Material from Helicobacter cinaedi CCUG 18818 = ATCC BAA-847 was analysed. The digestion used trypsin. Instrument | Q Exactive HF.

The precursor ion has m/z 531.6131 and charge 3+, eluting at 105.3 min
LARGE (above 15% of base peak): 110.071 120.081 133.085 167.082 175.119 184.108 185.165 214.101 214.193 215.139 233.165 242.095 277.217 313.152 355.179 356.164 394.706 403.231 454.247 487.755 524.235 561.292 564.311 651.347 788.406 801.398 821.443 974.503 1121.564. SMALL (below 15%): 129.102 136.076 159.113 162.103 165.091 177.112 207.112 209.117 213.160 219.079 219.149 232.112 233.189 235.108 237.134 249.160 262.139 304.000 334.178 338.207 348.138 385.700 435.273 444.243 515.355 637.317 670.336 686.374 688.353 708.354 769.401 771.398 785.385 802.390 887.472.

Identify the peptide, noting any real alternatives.
QMLVFSVHSEFLR (0.99)

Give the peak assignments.
Imm-H 110.071, Imm-F 120.081, y1 175.119, int. LV-CO 185.165, int. FS-CO 207.112, int. LV 213.160, a2 232.112, int. FS 235.108, int. VH 237.134, b2-H2O 242.095, int. VFS 334.178, b3-H2O 355.179, b3-NH3 356.164, y6-H2O++ 385.700, y6++ 394.706, y3 435.273, y7++ 444.243, b4-H2O 454.247, y8++ 487.755, y9++ 561.292, y4 564.311, y5 651.347, b6-H2O 688.353, y6 788.406, y7 887.472, y8 974.503, y9 1121.564